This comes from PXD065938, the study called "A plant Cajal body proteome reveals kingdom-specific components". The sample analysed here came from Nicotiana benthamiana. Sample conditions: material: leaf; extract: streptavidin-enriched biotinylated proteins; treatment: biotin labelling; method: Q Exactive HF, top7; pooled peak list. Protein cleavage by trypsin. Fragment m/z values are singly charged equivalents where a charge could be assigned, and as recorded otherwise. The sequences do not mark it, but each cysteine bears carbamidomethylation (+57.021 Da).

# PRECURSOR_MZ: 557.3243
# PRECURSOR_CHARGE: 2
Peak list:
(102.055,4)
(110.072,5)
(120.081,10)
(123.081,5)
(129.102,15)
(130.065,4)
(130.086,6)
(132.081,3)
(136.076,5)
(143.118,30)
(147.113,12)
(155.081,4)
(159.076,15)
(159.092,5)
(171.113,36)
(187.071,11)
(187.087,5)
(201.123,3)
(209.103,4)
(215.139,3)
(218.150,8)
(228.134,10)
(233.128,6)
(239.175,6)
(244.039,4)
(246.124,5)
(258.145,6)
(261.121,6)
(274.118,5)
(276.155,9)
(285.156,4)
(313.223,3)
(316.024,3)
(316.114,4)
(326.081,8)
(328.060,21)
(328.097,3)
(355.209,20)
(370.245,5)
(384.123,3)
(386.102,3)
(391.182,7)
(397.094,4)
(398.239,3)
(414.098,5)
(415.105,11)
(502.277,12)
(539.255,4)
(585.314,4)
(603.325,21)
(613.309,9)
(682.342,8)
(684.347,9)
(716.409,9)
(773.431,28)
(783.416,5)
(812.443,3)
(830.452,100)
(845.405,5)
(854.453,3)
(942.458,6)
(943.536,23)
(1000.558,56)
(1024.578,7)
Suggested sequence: IGLGGLTFHAK, confident
Calculated mass: 1112.6342 Da
Precursor mass error: -0.2 ppm
Matched intensity: 64%
Cleavages seen: 10 of 10
Neutral mass: 1112.634 Da
Peak assignments: 830.452 is y(8) | 1000.558 is y(10) | 171.113 is b(2) | 143.118 is a(2) | 773.431 is y(7) | 943.536 is y(9) | 603.325 is y(5) | 355.209 is y(3) | 129.102 is y(1)-H2O | 147.113 is y(1) | 502.277 is y(4) | 228.134 is int. GLG | 120.081 is Imm-F | 716.409 is y(6) | 218.150 is y(2) | 130.086 is y(1)-NH3 | 370.245 is a(5) | 110.072 is Imm-H | 585.314 is y(5)-H2O | 209.103 is int. HA | 285.156 is int. GLGG | 215.139 is int. LT | 812.443 is y(8)-H2O | 398.239 is b(5) | 201.123 is y(2)-NH3